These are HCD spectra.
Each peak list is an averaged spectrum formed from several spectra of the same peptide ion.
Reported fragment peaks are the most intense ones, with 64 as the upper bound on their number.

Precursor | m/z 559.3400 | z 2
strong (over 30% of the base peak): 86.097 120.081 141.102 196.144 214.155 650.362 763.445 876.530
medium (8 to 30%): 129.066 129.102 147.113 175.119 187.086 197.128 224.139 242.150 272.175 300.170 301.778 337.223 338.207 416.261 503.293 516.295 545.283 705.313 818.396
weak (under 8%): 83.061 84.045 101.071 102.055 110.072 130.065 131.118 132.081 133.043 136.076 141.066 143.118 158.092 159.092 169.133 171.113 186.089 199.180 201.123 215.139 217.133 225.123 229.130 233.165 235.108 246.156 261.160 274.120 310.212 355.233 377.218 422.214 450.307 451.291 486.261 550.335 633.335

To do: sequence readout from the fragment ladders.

With m/z 559.3400 and charge 2+, the precursor has a neutral mass of 1116.665 Da.

y-ion ladder, read starting at the C-terminus, from H2O plus a proton (19.018):
y1 175.119: +156.101 = R
y2 246.156: +71.037 = A
y4 416.261: +170.105 = tentatively A + V, or G + L/I, order unknown
y5 503.293: +87.032 = S
y6 650.362: +147.069 = F
y7 763.445: +113.083 = L/I
y8 876.530: +113.085 = L/I
The gap from the last y ion to the whole peptide (MH+) is 241.14, which corresponds to tentatively L/I + Q, order unknown

b series, reading in from the N-terminus, initial value a proton (1.007):
b2 242.150: +241.143 = tentatively L/I + Q, order unknown
b3 355.233: +113.083 = L/I

That gives {241.143}LLFS{170.105}AR; these steps do not settle the rest. Each L may be isoleucine.

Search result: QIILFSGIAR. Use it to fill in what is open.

241.143: QI, 241.143 by calculation
170.105: GI, 170.106 by calculation
Its calculated mass is 1116.666 Da, and the precursor gives 1116.665.

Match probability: 0.99
What each peak is:
175.119 y1
246.156 y2
416.261 y4
503.293 y5
650.362 y6
763.445 y7
876.530 y8
242.150 b2
355.233 b3
158.092 y1-NH3
229.130 y2-NH3
633.335 y6-NH3
224.139 b2-H2O
225.123 b2-NH3
337.223 b3-H2O
338.207 b3-NH3
450.307 b4-H2O
451.291 b4-NH3
101.071 a1
214.155 a2
550.335 precursor-H2O++
143.118 int(GI-CO)
171.113 int(GI)
233.165 int(LF-CO)
235.108 int(FS)
261.160 int(LF)
84.045 immonium Q-NH3
86.097 immonium L/I
120.081 immonium F